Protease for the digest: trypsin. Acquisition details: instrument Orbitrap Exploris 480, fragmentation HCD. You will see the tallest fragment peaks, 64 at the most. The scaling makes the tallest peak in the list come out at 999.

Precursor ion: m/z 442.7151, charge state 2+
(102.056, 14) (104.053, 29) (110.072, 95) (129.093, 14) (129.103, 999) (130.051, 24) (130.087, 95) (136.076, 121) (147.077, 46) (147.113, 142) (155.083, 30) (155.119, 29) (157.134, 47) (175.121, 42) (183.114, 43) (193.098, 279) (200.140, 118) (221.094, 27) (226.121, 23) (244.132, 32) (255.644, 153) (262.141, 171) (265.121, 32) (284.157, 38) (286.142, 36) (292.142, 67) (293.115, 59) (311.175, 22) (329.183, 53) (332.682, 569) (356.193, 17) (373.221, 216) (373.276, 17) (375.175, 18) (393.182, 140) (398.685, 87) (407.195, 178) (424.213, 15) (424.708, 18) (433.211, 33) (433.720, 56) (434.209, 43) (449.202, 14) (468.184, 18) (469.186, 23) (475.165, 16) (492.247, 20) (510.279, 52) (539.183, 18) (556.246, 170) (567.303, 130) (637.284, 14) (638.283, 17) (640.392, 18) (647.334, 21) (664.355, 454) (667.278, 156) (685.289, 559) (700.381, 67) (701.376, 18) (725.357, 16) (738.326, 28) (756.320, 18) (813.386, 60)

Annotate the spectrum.
147.11 = y(1) | 262.14 = y(2) | 393.18 = y(3) | 556.25 = y(4) | 685.29 = y(5) | 813.39 = y(6) | 407.20 = y(6)^2 | 200.14 = b(2) | 329.18 = b(3) | 492.25 = b(4) | 129.10 = y(1)-H2O | 130.09 = y(1)-NH3 | 244.13 = y(2)-H2O | 375.18 = y(3)-H2O | 667.28 = y(5)-H2O | 398.69 = y(6)-NH3^2 | 183.11 = b(2)-NH3 | 311.18 = b(3)-H2O | 539.18 = EYMD internal | 102.06 = immonium E | 104.05 = immonium M | 136.08 = immonium Y

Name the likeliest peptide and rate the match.
AKEYMDK
P(correct): 0.99
Alternative assignments: -

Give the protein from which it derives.
Adenylate kinase (adk, A0A6N7IUR6, Desulfofundulus thermobenzoicus), residues 49 to 55; the same sequence is also encoded elsewhere (other genes: 1).

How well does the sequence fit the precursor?
Calculated m/z: 442.7128; error: +5.3 ppm.

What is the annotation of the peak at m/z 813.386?
What appears at m/z 813.386 is y(6), namely the last 6 residues (KEYMDK), charge 1+.